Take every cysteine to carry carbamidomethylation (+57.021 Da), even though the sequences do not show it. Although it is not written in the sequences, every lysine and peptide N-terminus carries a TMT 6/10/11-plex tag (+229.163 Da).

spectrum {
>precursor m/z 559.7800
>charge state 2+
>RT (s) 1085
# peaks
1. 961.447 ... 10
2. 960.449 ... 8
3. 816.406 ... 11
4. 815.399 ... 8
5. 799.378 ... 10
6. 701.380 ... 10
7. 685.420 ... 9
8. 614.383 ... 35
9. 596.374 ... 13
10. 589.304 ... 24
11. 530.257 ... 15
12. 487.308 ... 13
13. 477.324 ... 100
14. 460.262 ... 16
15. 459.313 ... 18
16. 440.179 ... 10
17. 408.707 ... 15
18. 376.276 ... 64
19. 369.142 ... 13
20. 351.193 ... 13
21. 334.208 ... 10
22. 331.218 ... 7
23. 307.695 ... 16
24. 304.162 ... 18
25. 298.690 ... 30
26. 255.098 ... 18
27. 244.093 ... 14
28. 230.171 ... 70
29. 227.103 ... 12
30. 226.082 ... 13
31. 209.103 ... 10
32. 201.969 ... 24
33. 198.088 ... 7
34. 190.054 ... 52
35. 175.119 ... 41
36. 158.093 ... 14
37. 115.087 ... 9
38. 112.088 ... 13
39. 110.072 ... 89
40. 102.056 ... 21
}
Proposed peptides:
#1 TEEPEER (prob. 99%)
PTMs: only the fixed ones | Precursor mass error: +0.0 ppm | Share of listed intensity explained: 27% | Bonds covered: 5 of 6 | Protein: Adipocyte enhancer-binding protein 1 (Aebp1, Q640N1) | Species: Mus musculus
Ion assignments: 230.171 -> tag ion, 175.119 -> y1, 589.304 -> b3, 102.056 -> E immonium, 304.162 -> y2, 460.262 -> b2, 530.257 -> y4, 158.093 -> y1-NH3, 112.088 -> R-NH3 immonium, 815.399 -> b5, 331.218 -> b1

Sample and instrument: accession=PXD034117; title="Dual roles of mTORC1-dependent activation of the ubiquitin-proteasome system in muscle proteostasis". Biological source: Mus musculus. The protease used was trypsin. Analysis was carried out on Q Exactive HF.